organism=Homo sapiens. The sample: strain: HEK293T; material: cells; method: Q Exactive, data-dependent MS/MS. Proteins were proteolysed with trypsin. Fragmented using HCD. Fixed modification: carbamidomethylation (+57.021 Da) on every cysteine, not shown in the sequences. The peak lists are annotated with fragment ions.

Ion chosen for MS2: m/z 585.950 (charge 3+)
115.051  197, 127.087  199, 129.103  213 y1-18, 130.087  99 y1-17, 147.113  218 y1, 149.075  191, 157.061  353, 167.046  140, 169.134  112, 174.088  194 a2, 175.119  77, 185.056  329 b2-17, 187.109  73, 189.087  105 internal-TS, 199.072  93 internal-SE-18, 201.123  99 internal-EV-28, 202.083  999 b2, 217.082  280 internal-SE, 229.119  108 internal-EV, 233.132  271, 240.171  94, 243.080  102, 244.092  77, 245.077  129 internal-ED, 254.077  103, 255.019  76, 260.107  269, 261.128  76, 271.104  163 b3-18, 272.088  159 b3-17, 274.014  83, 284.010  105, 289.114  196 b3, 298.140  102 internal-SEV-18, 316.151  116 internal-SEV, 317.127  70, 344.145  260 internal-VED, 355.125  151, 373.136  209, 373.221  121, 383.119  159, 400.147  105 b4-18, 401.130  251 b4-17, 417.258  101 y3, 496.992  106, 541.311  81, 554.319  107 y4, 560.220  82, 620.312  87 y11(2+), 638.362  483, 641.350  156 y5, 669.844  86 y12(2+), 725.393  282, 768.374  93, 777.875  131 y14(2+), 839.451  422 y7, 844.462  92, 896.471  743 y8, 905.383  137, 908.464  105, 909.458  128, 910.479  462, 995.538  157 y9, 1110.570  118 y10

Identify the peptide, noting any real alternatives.
SNSEVEDVGPTSHNRK (near certain)

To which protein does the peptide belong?
Probable ATP-dependent RNA helicase DDX10 (DDX10, Q13206), residues 829 to 844.

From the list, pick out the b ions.
b2 and b3.

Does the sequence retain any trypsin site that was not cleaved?
Yes, 1; the enzyme did not cut after R15.

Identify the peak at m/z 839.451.
m/z 839.451 represents y7, namely the last 7 residues (PTSHNRK), charge 1+.